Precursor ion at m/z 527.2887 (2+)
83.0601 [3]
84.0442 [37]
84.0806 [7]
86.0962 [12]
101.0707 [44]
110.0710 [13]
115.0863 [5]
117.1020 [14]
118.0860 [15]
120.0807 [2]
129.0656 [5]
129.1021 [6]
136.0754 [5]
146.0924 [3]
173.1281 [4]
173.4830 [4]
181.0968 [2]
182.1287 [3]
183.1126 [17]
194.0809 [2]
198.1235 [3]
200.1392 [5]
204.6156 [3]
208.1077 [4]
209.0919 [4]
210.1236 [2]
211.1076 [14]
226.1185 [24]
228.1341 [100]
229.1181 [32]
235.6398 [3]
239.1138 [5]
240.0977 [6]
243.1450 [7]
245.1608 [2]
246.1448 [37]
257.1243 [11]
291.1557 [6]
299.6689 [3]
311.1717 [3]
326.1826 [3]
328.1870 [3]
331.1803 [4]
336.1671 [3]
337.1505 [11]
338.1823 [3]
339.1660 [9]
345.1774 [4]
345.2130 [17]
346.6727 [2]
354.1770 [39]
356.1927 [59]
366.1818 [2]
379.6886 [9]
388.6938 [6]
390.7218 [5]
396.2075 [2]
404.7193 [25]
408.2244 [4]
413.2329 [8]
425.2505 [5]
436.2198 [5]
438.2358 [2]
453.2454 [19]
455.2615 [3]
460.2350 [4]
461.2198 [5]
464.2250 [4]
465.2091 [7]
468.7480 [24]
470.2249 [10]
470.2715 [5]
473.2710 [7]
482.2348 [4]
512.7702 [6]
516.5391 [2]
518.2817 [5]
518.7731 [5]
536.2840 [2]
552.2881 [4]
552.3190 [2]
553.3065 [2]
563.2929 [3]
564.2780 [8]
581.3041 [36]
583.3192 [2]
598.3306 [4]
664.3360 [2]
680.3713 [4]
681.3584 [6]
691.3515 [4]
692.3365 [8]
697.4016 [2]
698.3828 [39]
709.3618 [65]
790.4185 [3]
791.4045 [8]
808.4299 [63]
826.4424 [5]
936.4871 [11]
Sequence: QPQQVQVQV
Reliability: 60%
Next best: VQQPQQVQV (30%)
The fragments do not clearly separate these candidates.
Explained peaks under the best match: imm(Q-NH3) 84.0442 | a1 101.0707 | y1 118.0860 | a2 198.1235 | b2-H2O 208.1077 | b2-NH3 209.0919 | b2 226.1185 | y2-H2O 228.1341 | y2-NH3 229.1181 | y2 246.1448 | int(QQ) 257.1243 | a3 326.1826 | y3-NH3 328.1870 | b3-H2O 336.1671 | b3-NH3 337.1505 | y3 345.2130 | b3 354.1770 | int(QQV) 356.1927 | int(PQQV) 453.2454 | y4-H2O 455.2615 | b4-H2O 464.2250 | b4-NH3 465.2091 | y4 473.2710 | b4 482.2348 | prec-H2O++ 518.2817 | prec-NH3++ 518.7731 | a5 553.3065 | b5-H2O 563.2929 | b5-NH3 564.2780 | b5 581.3041 | int(PQQVQV) 680.3713 | b6-H2O 691.3515 | b6-NH3 692.3365 | b6 709.3618 | b7-H2O 790.4185 | b7-NH3 791.4045 | b7 808.4299 | b8 936.4871

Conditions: Taxon: Homo sapiens. Sample conditions: run type: fraction series; strain: SK-N-MC expressing HLA-A*02:01; material: cells; health: Ewing sarcoma; treatment: interferon gamma; dose: 100 IU/mL; time: 24 h; extract: HLA class I peptides (bb7.2 immunoprecipitation); fraction: 10. The analysis was done without digesting the sample with a protease. How were the spectra acquired? On Orbitrap Fusion, using HCD.